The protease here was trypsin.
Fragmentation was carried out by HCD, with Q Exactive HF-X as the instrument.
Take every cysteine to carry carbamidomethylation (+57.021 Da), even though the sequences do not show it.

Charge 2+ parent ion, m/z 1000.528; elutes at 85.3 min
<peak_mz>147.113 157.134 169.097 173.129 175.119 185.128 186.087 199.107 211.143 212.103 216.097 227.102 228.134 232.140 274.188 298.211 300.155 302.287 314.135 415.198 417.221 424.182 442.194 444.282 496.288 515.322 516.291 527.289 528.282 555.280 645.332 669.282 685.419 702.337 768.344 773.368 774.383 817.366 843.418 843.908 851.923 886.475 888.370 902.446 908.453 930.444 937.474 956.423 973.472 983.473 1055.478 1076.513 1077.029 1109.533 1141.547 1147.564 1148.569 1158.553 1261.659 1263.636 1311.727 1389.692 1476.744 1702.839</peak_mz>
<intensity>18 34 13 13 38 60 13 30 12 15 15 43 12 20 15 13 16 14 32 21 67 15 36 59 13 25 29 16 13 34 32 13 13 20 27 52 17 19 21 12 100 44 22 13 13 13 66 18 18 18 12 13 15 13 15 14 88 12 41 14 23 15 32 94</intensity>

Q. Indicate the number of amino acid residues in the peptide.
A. Number of residues: 18.

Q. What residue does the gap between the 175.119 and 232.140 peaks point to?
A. The separation is 57.021, consistent with glycine (G) at residue mass 57.021.

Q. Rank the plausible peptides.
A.
1) ALIPESQLFDLQEVGQGR (0.99)

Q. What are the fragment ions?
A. y1 (175.119), y2 (232.140), y4 (417.221), y5 (516.291), y6 (645.332), y8 (886.475), y10 (1148.569), y11 (1261.659), y13 (1476.744), y15 (1702.839), y15^2+ (851.923), b2 (185.128), b3 (298.211), y15-17^2+ (843.418), a2 (157.134), int GQ (186.087), int PE-28 (199.107), int IP (211.143), int SQ (216.097), int PE (227.102), int PES (314.135), int PESQ (442.194), int PESQL (555.280)

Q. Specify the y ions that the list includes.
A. y1, y2, y4, y5, y6, y8, y10, y11, y13 and y15.

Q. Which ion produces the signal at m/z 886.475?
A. The ion y8 gives the peak at m/z 886.475; it corresponds to the last 8 residues (LQEVGQGR), charge 1+.